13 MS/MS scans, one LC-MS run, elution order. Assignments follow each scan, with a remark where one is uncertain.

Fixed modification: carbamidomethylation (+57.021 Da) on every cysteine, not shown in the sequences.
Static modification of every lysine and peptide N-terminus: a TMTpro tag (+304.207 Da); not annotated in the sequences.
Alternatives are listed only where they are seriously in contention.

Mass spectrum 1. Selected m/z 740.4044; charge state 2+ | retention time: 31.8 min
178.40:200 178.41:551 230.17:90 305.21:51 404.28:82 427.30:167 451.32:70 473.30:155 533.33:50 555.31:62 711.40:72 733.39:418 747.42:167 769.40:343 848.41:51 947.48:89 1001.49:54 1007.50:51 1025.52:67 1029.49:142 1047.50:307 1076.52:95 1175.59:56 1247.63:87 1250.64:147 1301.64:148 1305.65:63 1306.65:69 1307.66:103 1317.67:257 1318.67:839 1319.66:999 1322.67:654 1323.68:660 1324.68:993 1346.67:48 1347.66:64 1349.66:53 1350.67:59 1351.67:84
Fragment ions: y(1) at 451.32, y(3) at 711.40, y(4) at 848.41, y(5) at 947.48, y(6) at 1076.52, b(1) at 404.28, b(2) at 533.33, b(4) at 769.40, b(6) at 1029.49, a(6) at 1001.49, tag ion at 305.21
Ranking:
1) VEVDMEK with a sodium ion in place of a proton (+21.982 Da); the site is not settled [40%]
2) none of these [60%]
Neutral mass: 1478.794 Da

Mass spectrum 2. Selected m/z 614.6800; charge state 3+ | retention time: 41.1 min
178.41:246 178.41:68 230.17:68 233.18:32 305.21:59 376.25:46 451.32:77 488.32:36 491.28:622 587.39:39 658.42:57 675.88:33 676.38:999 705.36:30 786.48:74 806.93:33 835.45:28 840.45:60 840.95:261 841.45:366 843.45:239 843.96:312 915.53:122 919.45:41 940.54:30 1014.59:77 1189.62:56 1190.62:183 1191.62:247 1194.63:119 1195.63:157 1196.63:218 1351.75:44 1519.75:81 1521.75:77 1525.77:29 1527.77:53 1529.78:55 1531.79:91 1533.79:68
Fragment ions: no assignments
Ranking: unassigned
Neutral mass: 1841.018 Da

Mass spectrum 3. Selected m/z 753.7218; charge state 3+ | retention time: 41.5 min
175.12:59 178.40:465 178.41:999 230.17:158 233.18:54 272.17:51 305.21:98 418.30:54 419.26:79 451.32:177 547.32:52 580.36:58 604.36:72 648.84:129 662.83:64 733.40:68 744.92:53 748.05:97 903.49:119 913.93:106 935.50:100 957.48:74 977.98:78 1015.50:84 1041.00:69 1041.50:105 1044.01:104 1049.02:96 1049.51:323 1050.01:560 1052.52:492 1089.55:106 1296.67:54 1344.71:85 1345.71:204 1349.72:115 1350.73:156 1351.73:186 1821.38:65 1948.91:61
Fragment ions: y(1) at 451.32, y(2) at 580.36, y(5) at 957.48, b(1) at 419.26, b(2) at 547.32, b(3) at 733.40, p-NH3+++ at 748.05, tag ion at 305.21
Ranking:
1) NQWVNLNEPEEEK with a sodium ion in place of a proton (+21.982 Da) (unlocalised) [40%]
2) none of these [60%]
Neutral mass: 2258.144 Da

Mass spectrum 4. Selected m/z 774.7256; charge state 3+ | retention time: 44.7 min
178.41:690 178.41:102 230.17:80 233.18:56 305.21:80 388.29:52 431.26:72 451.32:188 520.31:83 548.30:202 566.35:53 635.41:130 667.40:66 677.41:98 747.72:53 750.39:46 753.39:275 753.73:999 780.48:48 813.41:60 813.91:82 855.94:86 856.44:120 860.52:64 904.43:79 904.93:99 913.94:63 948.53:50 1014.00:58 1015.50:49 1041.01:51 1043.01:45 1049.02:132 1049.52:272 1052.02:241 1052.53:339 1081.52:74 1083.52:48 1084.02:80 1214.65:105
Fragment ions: y(1) at 451.32, y(2) at 566.35, y(3) at 667.40, y(4) at 780.48, y(8) at 1214.65, b(2) at 548.30, a(2) at 520.31, p-CH4SO+++ at 753.39, tag ion at 305.21
Ranking:
1) QDM(ox)PNAMPVSELTDK + a sodium ion in place of a proton (+21.982 Da) (site open) [25%]
2) QDMPNAM(ox)PVSELTDK with a sodium ion in place of a proton (+21.982 Da) (unlocalised) [15%]
3) none of these [60%]
Neutral mass: 2321.155 Da

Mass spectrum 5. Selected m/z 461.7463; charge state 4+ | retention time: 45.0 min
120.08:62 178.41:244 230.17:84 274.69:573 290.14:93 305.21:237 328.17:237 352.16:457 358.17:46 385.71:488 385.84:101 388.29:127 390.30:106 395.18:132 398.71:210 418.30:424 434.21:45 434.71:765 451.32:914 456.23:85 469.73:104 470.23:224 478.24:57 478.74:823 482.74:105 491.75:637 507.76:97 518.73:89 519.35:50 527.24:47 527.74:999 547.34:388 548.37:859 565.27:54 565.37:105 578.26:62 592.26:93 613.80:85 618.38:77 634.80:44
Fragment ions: y(1) at 451.32, y(2) at 548.37, y(2)++ at 274.69, y(7)++ at 565.27, y(8)++ at 613.80, b(1) at 418.30, b(2) at 547.34, b(3) at 618.38, a(1) at 390.30, a(2) at 519.35, tag ion at 305.21
Ranking:
1) LEAPDADELPK and a calcium ion in place of two protons (+37.947 Da), position not fixed by the fragments [90%]
Neutral mass: 1842.956 Da

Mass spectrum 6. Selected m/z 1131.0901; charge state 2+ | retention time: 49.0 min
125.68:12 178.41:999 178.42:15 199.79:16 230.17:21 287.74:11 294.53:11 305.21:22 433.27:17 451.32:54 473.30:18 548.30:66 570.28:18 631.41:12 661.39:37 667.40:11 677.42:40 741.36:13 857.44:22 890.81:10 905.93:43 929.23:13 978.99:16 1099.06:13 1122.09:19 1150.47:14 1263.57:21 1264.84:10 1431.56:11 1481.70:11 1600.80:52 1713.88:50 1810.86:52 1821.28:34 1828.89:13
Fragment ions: y(1) at 451.32, y(3) at 667.40, y(12) at 1600.80, y(13) at 1713.88, y(13)++ at 857.44, y(14) at 1828.89, b(1) at 433.27, b(2) at 548.30, b(3) at 661.39, b(11) at 1481.70, b(14) at 1810.86, p-H2O++ at 1122.09, tag ion at 305.21
Ranking:
1) QDLPNAMNAAEITDK with a sodium ion in place of a proton (+21.982 Da); the site is not settled [40%]
2) none of these [60%]
Neutral mass: 2260.166 Da

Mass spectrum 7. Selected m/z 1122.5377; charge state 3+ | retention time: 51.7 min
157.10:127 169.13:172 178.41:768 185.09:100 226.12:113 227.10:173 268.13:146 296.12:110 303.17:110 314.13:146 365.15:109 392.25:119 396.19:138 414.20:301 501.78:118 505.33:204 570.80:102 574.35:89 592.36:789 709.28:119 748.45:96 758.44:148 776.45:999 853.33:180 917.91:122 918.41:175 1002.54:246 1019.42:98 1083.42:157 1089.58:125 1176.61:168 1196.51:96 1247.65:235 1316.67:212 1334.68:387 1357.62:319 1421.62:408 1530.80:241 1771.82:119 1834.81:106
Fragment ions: y(5) at 709.28, y(7) at 853.33, y(9) at 1083.42, y(10) at 1196.51, y(12) at 1421.62, y(16) at 1834.81, y(16)++ at 917.91, b(1) at 392.25, b(2) at 505.33, b(3) at 592.36, b(5) at 776.45, b(7) at 1002.54, b(8) at 1089.58, b(9) at 1176.61, b(10) at 1247.65, b(11) at 1334.68, b(13) at 1530.80, y(9)-CH4SO at 1019.42, y(12)-CH4SO at 1357.62, b(3)-H2O at 574.35, b(5)-H2O at 758.44, b(11)-H2O at 1316.67, a(5) at 748.45, SP-CO internal at 157.10, SP internal at 185.09, QP internal at 226.12, PE internal at 227.10, SPE-H2O internal at 296.12, SPE internal at 314.13, PSTQ internal at 414.20, y(16)++ M+1 at 918.41
Ranking:
1) SLSPSPESSASPVPSTQPQLTEGSHFM(ox)CV with an M+1 precursor [90%]
2) SLSPSPESSASPVPSTQPQLTEGSH(ox)FMCV with an M+1 precursor [5%]
Neutral mass: 3364.591 Da (M+1 peak); Stretches of unproven order: P4-S5, P6-E7, P12-V13, P14-Q17, P18-Q19, T21-E22, G23-S24, H25-V29

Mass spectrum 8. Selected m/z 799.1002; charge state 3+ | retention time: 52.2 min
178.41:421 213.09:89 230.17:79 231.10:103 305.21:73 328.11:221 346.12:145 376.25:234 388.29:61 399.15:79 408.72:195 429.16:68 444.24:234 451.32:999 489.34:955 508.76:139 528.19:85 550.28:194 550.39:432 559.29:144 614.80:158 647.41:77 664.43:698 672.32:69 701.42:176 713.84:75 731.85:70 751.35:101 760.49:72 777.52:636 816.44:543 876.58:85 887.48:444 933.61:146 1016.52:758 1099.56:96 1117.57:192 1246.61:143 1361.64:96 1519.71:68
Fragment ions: y(1) at 451.32, y(2) at 550.39, y(3) at 664.43, y(4) at 777.52, y(5) at 876.58, y(6) at 933.61, b(1) at 376.25, b(2) at 489.34, b(4) at 701.42, b(5) at 816.44, b(6) at 887.48, b(7) at 1016.52, b(8) at 1117.57, b(9) at 1246.61, b(10) at 1361.64, b(12) at 1519.71, y(3)-NH3 at 647.41, y(4)-NH3 at 760.49, b(8)-H2O at 1099.56, PD internal at 213.09, ET internal at 231.10, PDD internal at 328.11, TED internal at 346.12, PDDA internal at 399.15, PDDAE internal at 528.19, tag ion at 305.21
Ranking:
1) ALPDDAETEDTGVLNVK [99%]
Neutral mass: 2394.279 Da; Termini: one end was not made by the enzyme; Stretches of unproven order: P3-D4

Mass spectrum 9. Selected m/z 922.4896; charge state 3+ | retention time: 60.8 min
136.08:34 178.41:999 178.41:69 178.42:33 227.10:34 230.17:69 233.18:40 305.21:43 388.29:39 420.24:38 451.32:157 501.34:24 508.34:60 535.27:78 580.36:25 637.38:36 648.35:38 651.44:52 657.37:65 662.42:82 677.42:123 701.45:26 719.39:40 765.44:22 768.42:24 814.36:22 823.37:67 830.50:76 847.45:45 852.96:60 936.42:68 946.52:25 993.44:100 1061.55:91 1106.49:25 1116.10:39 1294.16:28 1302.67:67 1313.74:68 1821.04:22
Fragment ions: no assignments
Ranking: no confident match
Neutral mass: 2764.447 Da

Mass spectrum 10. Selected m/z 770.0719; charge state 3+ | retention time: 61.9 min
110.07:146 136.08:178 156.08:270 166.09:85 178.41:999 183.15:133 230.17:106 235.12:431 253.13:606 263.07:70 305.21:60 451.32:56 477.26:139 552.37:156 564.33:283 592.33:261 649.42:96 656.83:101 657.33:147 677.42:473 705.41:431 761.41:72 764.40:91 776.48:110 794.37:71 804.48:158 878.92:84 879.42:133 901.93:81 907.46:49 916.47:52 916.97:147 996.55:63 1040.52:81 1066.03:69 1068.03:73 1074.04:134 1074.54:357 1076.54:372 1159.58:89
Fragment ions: y(1) at 451.32, y(2) at 552.37, y(6) at 996.55, y(15)++ at 916.47, b(2) at 477.26, b(5) at 764.40, tag ion at 305.21
Ranking:
1) GDVGMAGVAIDTVEDTK with a sodium ion in place of a proton (+21.982 Da) (unlocalised) [40%]
2) none of these [60%]
Neutral mass: 2307.194 Da

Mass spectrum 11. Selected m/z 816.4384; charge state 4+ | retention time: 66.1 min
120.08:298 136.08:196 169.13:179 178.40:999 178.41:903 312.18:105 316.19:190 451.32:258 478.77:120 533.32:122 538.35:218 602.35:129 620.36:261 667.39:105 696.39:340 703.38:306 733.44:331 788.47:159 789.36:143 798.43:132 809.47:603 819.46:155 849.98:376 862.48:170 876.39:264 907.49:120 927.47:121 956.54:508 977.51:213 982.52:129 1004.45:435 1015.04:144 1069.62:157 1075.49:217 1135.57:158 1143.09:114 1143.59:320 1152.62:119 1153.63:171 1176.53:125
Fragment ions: y(1) at 451.32, y(2) at 538.35, y(3) at 667.39, y(4) at 798.43, y(5) at 927.47, y(9)++ at 849.98, y(10)++ at 907.49, b(2) at 533.32, b(3) at 620.36, b(4) at 733.44, b(5) at 862.48, b(6) at 977.51, b(8) at 1135.57, b(3)-H2O at 602.35
Ranking:
1) EVSIEDTGVDVDPEKLEMESK with an M+1 precursor [99%]
Neutral mass: 3261.724 Da (M+1 peak); Stretches of unproven order: E1-V2, T7-G8, V9-V11, P13-L16

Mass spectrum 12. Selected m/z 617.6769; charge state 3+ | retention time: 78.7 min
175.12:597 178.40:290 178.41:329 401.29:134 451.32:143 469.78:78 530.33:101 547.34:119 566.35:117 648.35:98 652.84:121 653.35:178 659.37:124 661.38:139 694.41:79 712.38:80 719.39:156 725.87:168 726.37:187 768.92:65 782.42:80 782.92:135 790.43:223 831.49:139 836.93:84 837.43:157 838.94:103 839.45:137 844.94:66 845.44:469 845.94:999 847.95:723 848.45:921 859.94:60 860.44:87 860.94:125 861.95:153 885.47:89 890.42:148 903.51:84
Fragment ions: y(1) at 175.12, y(3) at 401.29, y(4) at 530.33, y(5) at 659.37, y(11)++ at 652.84, b(2) at 547.34, b(3) at 661.38, b(5) at 831.49, y(7)-NH3 at 890.42, y(11)++ M+1 at 653.35
Ranking:
1) LENLGIPEEELLR plus a sodium ion in place of a proton (+21.982 Da), site not determined [90%]
Neutral mass: 1850.009 Da

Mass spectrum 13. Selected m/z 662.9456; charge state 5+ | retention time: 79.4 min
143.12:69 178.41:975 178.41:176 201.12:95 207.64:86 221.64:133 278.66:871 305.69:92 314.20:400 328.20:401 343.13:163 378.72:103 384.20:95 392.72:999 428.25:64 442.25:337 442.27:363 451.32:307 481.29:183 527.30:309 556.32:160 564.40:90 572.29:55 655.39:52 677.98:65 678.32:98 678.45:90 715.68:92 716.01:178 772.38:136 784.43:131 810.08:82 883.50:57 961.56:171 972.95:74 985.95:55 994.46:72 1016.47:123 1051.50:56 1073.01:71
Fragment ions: y(1) at 451.32, y(2) at 564.40, y(3) at 678.45, y(6) at 961.56, y(6)++ at 481.29, y(15)++ at 972.95, y(16)++ at 1016.47, y(17)++ at 1073.01, b(1) at 442.27, b(1)++ at 221.64, b(2) at 556.32, b(2)++ at 278.66, b(3) at 655.39, b(3)++ at 328.20, b(4) at 784.43, b(4)++ at 392.72, b(5) at 883.50, b(5)++ at 442.25, b(7)++ at 527.30, b(4)-NH3++ at 384.20, LS internal at 201.12
Ranking:
1) HNVEVLGILSDDVETDTVAPGENLK + a calcium ion in place of two protons (+37.947 Da) (site open) [90%]
Neutral mass: 3309.692 Da

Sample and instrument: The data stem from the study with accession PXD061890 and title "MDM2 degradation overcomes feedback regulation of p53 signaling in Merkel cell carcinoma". The sample is from Homo sapiens. The proteins were cleaved with trypsin. MS instrument: Orbitrap Fusion Lumos | fragmentation: HCD.